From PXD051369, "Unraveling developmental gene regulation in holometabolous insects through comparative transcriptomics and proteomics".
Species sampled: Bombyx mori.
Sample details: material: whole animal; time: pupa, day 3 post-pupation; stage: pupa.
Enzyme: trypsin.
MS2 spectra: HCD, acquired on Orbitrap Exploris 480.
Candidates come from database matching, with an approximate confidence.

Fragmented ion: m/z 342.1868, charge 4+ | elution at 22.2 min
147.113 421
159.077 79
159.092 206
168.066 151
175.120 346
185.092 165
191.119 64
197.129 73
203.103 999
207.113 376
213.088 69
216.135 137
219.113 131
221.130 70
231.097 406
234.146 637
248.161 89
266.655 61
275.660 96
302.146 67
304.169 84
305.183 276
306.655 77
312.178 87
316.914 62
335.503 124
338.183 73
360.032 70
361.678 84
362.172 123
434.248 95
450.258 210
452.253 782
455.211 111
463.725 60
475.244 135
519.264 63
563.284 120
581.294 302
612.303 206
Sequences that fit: no reliable match
Measured neutral mass: 1364.718 Da